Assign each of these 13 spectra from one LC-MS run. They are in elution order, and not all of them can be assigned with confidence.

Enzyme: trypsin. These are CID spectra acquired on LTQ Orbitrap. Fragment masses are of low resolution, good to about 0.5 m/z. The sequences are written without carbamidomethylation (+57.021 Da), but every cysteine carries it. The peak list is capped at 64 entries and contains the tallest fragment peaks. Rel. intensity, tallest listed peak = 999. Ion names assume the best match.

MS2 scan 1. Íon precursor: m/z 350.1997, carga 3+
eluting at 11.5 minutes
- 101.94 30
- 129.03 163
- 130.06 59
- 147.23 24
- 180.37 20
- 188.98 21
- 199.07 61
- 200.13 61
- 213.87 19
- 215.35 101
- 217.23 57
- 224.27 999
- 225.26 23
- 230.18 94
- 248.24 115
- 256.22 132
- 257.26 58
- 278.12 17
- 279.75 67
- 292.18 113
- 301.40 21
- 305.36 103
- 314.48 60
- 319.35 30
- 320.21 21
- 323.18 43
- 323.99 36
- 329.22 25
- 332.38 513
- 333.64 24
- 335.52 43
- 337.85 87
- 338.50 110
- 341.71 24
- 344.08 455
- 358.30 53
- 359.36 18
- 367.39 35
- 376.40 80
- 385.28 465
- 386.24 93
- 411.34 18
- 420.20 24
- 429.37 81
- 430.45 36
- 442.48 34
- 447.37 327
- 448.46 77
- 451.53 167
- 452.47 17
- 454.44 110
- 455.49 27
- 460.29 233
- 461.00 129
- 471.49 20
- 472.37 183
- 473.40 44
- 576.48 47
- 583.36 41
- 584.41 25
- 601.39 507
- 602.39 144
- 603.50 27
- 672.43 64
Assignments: 147.23 is y1, 248.24 is y2, 376.40 is y3, 447.37 is y4, 224.27 is y4++, 576.48 is y5, 332.38 is y6++, 256.22 is b2, 385.28 is b3, 472.37 is b4, 601.39 is b5, 672.43 is b6, 451.53 is b8++, 230.18 is y2-H2O, 358.30 is y3-H2O, 429.37 is y4-H2O, 215.35 is y4-H2O++, 583.36 is b5-H2O, 292.18 is b5-H2O++ or y8-H2O+++, 344.08 is precursor-H2O+++, 359.36 is y3-H2O isotope, 386.24 is b3 isotope, 448.46 is y4 isotope, 473.40 is b4 isotope, 602.39 is b5 isotope
Best hit: RVESEAKTK as its M+1 isotope, probability 99%
Mods: none; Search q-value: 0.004; Taxon: Rhizobium leguminosarum

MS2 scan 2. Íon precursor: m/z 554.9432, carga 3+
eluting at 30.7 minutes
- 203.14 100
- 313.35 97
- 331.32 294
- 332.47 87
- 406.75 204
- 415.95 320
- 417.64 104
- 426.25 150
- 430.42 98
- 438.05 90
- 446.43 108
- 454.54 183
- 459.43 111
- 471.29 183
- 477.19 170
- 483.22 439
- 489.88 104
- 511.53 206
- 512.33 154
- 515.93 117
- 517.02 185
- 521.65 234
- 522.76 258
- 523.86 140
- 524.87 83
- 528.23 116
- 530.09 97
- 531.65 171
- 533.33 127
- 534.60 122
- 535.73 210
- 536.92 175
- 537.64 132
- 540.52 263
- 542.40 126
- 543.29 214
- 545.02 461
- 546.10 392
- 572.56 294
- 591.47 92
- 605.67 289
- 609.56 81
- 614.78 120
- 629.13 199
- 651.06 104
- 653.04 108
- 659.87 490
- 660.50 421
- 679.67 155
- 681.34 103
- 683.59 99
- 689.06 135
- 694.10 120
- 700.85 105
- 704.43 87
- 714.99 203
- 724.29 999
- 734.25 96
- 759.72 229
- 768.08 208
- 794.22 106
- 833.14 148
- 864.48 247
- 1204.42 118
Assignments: 331.32 is y3, 459.43 is y4, 572.56 is y5, 415.95 is y7++, 545.02 is y9++, 609.56 is y10++, 659.87 is y11++, 724.29 is y12++, 483.22 is y12+++, 704.43 is b6, 417.64 is b7++, 1204.42 is b10, 406.75 is y10+++ or y7-H2O++
Best hit: SEKTEEEEELKPSK, probability 99%
Mods: none; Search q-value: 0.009; Specificity: one end was not made by the enzyme

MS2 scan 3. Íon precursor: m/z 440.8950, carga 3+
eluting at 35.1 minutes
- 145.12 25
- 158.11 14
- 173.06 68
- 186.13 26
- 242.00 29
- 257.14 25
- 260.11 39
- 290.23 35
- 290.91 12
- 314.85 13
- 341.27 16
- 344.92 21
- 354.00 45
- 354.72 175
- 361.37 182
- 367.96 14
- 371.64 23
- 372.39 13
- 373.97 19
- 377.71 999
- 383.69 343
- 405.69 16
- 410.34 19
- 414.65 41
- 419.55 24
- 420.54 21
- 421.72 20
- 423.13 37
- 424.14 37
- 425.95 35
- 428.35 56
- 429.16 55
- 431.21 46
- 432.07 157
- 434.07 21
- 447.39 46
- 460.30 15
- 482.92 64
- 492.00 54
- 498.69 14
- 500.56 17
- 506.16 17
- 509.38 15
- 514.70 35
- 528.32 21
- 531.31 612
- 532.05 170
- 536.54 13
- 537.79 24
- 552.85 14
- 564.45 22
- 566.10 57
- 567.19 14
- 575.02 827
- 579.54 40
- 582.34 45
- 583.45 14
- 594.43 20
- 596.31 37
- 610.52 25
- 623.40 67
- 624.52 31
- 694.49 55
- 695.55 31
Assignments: 361.37 is y7++, 447.39 is y9++, 482.92 is y10++, 531.31 is y11++, 354.72 is y11+++, 575.02 is y12++, 383.69 is y12+++, 610.52 is y13++, 173.06 is b2, 260.11 is b3, 428.35 is b5
Best hit: TASPAGDAAPHGIR, probability 99%
Mods: none; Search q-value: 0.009; Specificity: one end was not made by the enzyme

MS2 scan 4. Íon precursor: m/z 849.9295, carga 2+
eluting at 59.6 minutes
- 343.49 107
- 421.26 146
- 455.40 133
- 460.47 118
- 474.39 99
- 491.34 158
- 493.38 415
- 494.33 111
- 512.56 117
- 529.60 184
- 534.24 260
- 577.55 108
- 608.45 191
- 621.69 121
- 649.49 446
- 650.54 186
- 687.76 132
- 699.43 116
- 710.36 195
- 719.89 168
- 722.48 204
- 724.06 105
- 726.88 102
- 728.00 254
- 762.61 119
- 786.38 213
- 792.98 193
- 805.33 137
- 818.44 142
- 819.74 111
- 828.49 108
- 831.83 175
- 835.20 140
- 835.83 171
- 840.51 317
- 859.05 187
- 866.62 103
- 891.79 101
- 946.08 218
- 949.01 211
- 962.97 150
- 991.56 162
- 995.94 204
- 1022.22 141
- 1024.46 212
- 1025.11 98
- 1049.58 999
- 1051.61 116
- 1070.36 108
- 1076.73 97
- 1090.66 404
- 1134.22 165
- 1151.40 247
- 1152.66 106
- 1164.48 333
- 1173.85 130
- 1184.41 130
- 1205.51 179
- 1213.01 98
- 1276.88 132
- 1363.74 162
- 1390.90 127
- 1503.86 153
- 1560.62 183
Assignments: 493.38 is y5, 608.45 is y6, 1049.58 is y11, 1164.48 is y12, 1390.90 is y14, 1503.86 is y15, 1560.62 is y16, 421.26 is b4, 534.24 is b5, 649.49 is b6, 991.56 is b10, 1090.66 is b11, 1205.51 is b12, 840.51 is precursor-H2O++, 494.33 is y5 isotope, 650.54 is b6 isotope
Best hit: HGILIDGEGVVDGGMTK as its M+1 isotope, probability 99%
Mods: none; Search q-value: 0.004; Taxon: Rhizobium leguminosarum

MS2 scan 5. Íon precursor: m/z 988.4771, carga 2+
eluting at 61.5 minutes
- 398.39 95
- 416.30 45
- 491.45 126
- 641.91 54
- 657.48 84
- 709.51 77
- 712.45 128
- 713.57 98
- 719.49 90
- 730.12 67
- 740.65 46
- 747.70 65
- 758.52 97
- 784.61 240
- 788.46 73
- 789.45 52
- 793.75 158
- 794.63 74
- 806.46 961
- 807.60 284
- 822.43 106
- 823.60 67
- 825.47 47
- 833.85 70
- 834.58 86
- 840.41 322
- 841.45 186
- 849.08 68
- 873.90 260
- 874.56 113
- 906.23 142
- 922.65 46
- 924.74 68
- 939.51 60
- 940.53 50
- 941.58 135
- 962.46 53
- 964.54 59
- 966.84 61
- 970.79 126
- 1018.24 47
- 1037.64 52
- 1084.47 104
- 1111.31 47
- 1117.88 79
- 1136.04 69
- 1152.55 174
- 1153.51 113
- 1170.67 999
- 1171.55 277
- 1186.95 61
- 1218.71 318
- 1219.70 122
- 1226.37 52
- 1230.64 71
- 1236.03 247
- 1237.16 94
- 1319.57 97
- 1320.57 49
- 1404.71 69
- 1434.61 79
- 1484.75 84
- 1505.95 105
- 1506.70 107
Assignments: 709.51 is y6, 806.46 is y7, 1218.71 is y11, 1319.57 is y12, 1434.61 is y13, 1505.95 is y14, 873.90 is y16++, 657.48 is b6, 758.52 is b7, 1170.67 is b11, 1404.71 is b13, 784.61 is b14++, 906.23 is b17++, 788.46 is y7-H2O, 740.65 is b7-H2O, 1037.64 is b10-H2O, 1152.55 is b11-H2O, 807.60 is y7 isotope, 1153.51 is b11-H2O isotope, 1171.55 is b11 isotope, 1219.70 is y11 isotope, 1320.57 is y12 isotope
Best hit: NDLKADTPVTDPHYVGSF, probability 99%
Mods: none; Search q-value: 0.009; Taxon: Rhizobium leguminosarum; Specificity: one end was not made by the enzyme

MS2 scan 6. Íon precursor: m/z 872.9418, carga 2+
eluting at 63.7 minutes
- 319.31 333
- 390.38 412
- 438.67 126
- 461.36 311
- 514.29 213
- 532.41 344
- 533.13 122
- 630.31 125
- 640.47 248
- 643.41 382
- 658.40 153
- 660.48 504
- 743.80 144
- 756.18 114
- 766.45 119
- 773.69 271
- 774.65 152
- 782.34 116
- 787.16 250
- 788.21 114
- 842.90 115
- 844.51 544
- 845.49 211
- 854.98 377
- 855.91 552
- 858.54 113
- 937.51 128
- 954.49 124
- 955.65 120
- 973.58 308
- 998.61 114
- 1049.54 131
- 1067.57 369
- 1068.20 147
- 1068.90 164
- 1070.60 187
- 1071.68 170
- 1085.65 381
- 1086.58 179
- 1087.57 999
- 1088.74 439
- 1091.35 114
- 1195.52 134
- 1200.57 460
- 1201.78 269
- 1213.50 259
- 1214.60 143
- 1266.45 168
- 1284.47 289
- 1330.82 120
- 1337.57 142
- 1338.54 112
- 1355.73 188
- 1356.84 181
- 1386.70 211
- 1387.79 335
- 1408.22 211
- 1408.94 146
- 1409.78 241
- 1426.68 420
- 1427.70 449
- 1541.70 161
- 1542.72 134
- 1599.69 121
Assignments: 319.31 is y3, 390.38 is y4, 461.36 is y5, 532.41 is y6, 660.48 is y7, 773.69 is y8, 844.51 is y9, 973.58 is y10, 1087.57 is y11, 1200.57 is y12, 1386.70 is y14, 743.80 is y15++, 787.16 is y16++, 658.40 is b7, 1085.65 is b11, 1213.50 is b12, 1355.73 is b14, 1426.68 is b15, 1541.70 is b16, 514.29 is y6-H2O, 1070.60 is y11-NH3, 640.47 is b7-H2O, 954.49 is b10-H2O, 1067.57 is b11-H2O, 1408.94 is b15-H2O, 1409.78 is b15-NH3, 630.31 is a7, 774.65 is y8 isotope, 845.49 is y9 isotope, 1086.58 is b11 isotope, 1088.74 is y11 isotope, 1214.60 is b12 isotope, 1356.84 is b14 isotope, 1427.70 is b15 isotope, 1542.72 is b16 isotope
Best hit: ATSVGEINEAIQAAAN[Deamidated]GK, probability 95%
Mods: deamidation on N16; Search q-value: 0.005; Taxon: Rhizobium leguminosarum

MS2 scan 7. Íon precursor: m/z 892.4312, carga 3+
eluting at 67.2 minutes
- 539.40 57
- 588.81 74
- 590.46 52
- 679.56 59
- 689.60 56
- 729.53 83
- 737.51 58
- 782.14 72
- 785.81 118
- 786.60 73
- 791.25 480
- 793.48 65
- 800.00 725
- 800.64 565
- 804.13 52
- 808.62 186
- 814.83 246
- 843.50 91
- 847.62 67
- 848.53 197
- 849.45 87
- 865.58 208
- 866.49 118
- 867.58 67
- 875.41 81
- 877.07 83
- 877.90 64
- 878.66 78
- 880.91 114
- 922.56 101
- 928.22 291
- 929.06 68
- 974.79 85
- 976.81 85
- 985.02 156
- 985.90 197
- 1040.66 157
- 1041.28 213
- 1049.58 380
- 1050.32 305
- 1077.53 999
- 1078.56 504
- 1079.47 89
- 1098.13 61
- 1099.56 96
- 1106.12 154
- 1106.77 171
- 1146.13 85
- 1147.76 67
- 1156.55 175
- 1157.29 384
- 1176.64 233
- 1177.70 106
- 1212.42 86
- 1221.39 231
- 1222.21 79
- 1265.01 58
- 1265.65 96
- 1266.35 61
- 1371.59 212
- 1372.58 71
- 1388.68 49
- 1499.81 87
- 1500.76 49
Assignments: 590.46 is y6, 737.51 is y7, 865.58 is y8, 1077.53 is y10, 539.40 is y10++, 1176.64 is y11, 588.81 is y11++, 1049.58 is y20++, 1106.12 is y21++, 1156.55 is y22++, 1221.39 is y23++, 729.53 is b6, 843.50 is b7, 1371.59 is b13, 1499.81 is b14, 800.00 is b15++, 1265.01 is b24++, 1040.66 is y20-H2O++, 1147.76 is y22-H2O++, 922.56 is b8-H2O, 848.53 is b16++ or y8-NH3, 866.49 is y8 isotope, 1078.56 is y10 isotope, 1177.70 is y11 isotope, 1372.58 is b13 isotope, 1500.76 is b14 isotope
Best hit: SFETIENPGSSSLKVPDQFGASVEK, carrying a sodium ion in place of a proton (+21.982 Da) at an undetermined site, probability 90%
Taxon: Rhizobium leguminosarum

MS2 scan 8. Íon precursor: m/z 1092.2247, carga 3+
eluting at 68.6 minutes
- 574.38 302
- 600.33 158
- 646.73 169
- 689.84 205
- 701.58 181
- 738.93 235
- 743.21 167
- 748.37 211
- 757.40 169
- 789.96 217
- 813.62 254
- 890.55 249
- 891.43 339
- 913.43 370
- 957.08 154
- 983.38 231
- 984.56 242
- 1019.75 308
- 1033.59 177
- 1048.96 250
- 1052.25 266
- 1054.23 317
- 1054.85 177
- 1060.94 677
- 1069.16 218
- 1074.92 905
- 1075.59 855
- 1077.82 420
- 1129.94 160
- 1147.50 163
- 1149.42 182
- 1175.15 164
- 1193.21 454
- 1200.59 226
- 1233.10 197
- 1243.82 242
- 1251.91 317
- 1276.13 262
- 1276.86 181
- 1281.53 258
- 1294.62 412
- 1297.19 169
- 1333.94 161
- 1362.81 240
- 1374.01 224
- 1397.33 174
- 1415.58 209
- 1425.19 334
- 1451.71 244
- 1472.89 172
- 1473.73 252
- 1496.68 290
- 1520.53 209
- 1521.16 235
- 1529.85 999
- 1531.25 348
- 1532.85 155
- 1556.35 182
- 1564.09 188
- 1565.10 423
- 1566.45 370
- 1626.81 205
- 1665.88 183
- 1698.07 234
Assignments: 574.38 is y6, 891.43 is y9, 1019.75 is y10, 1147.50 is y11, 1276.86 is y12, 789.96 is y15++, 1054.23 is y20++, 1281.53 is y24++, 1425.19 is y27++, 1054.85 is y30+++, 813.62 is b15++, 913.43 is b17++, 1472.89 is b28++, 1565.10 is b30++, 1415.58 is b27++ or y27-H2O++
Best hit: IAELTGQVDQLRSTLAQSSEQQTTN[Deamidated]GADIAK, probability 55%; else IAELTGQVDQ[Deamidated]LRSTLAQSSEQQTTNGADIAK, probability 10%; else IAELTGQ[Deamidated]VDQLRSTLAQSSEQQTTNGADIAK, probability 10%; else IAELTGQVDQLRSTLAQSSEQQ[Deamidated]TTNGADIAK, probability 10%

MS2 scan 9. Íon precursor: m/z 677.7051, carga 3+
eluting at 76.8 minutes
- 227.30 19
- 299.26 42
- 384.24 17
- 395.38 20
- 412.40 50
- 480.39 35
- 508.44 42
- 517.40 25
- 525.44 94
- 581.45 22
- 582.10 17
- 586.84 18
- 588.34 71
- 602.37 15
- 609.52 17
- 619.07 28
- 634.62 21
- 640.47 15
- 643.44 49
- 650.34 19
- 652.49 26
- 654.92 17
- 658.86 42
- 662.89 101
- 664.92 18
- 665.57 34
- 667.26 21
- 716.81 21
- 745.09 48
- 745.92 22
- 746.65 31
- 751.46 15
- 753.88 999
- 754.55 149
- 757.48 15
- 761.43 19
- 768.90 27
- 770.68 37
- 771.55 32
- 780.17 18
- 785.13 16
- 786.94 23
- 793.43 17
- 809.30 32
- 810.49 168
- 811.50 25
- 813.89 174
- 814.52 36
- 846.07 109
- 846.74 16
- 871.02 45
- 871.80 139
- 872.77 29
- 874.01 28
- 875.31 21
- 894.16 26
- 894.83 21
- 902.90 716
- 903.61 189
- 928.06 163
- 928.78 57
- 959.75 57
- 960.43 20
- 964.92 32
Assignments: 753.88 is y13++, 810.49 is y14++, 846.07 is y15++, 902.90 is y16++, 959.75 is y17++, 412.40 is b4, 525.44 is b5, 643.44 is b12++
Best hit: LLNALPASDKFN[Deamidated]WVNLSK, probability 75%; else LLNALPASDKFNWVN[Deamidated]LSK, probability 10%

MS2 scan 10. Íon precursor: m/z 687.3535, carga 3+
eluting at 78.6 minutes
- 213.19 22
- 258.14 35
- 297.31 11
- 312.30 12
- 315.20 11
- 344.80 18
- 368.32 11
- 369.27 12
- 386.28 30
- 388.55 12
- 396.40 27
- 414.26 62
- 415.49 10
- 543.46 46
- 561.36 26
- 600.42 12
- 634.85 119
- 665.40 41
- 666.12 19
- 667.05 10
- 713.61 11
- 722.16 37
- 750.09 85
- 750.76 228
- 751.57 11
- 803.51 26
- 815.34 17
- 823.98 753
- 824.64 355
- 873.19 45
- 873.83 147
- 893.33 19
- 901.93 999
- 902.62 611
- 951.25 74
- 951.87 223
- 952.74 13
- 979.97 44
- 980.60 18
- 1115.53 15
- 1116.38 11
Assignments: 803.51 is y7, 665.40 is y11++, 722.16 is y12++, 750.76 is y13++, 823.98 is y14++, 873.83 is y15++, 901.93 is y16++, 951.87 is y17++, 634.85 is y17+++, 979.97 is y18++, 258.14 is b3, 414.26 is b5, 561.36 is b6, 396.40 is b5-H2O, 543.46 is b6-H2O, 386.28 is a5
Best hit: TGVGVFGLSFYEN[Deamidated]NADKLK, probability 70%; else TGVGVFGLSFYENN[Deamidated]ADKLK, probability 25%

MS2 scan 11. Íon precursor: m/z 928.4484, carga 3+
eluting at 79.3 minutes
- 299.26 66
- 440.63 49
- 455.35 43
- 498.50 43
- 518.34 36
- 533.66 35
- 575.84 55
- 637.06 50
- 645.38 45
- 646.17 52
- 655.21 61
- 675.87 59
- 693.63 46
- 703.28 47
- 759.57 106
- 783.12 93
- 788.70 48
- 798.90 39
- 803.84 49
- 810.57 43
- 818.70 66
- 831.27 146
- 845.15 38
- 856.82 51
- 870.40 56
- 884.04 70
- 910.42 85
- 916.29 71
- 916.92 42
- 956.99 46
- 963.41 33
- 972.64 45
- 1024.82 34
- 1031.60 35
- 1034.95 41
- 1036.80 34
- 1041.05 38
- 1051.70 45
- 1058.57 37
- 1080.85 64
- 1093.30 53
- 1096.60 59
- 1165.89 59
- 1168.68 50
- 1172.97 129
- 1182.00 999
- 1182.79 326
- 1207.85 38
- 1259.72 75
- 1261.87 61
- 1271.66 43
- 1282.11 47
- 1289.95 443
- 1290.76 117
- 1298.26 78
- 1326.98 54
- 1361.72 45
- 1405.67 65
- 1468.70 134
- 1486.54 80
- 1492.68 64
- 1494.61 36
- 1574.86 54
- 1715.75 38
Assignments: 703.28 is y12++, 759.57 is y13++, 1574.86 is y14, 1182.00 is y21++, 818.70 is b8, 1207.85 is b11, 1172.97 is y21-H2O++, 1289.95 is y11 or b23++
Best hit: AGYKPGEDIYLGLDCASTEFFKDGK as its M+2 isotope, probability 90%
Mods: only the fixed ones; Taxon: Rhizobium leguminosarum

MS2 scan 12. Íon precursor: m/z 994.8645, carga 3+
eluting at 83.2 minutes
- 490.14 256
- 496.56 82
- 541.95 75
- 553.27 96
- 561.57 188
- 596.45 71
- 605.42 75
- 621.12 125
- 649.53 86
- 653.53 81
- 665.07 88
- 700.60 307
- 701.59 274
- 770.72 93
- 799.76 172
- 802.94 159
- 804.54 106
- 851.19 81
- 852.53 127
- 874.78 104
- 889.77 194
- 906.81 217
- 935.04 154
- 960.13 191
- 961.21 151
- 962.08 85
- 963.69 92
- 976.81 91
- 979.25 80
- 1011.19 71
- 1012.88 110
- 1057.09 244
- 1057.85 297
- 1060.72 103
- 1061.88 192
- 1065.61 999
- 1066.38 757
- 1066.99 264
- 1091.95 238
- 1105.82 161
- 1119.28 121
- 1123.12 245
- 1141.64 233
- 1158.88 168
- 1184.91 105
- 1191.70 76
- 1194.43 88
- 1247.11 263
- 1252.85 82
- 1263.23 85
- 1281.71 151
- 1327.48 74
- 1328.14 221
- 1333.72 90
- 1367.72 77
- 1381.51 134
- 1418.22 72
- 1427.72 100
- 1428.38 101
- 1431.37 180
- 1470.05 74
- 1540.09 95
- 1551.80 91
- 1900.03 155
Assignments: 700.60 is y6, 799.76 is y7, 1061.88 is y9, 1540.09 is y13, 770.72 is y13++, 1065.61 is y18++, 1158.88 is y20++, 1194.43 is y21++, 1091.95 is b19++, 1418.22 is b25++
Best hit: AMIYDAADPDHLKLVHEYVVPLPVFK as its M+2 isotope, probability 90%
Mods: none; Taxon: Rhizobium leguminosarum

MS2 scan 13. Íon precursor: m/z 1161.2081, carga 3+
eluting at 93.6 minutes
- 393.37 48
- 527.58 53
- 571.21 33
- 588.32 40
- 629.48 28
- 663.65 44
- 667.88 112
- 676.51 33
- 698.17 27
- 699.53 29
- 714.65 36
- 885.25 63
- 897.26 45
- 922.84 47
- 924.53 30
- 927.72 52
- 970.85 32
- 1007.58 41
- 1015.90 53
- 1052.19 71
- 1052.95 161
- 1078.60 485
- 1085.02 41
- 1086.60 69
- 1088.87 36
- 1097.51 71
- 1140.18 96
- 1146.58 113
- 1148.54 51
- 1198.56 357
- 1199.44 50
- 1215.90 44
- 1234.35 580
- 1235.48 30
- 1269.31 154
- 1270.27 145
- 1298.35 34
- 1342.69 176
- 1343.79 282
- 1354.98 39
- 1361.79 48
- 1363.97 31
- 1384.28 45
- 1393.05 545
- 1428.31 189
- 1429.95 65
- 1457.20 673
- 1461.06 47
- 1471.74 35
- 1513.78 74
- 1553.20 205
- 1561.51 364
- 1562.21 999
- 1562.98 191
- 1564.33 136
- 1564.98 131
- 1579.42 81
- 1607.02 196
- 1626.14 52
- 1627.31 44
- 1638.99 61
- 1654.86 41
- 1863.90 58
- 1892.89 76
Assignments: 699.53 is y12++, 1863.90 is y16, 1198.56 is y21++, 1234.35 is y22++, 1269.31 is y23++, 1393.05 is y25++, 1428.31 is y26++, 1562.21 is y29++, 698.17 is b7, 1086.60 is b11, 1361.79 is b14, 1553.20 is y29-NH3++ or y29-H2O++
Best hit: ACQPLGAVFAAAGFEQTMSFVHGSQ[Deamidated]GCVAYYR, probability 75%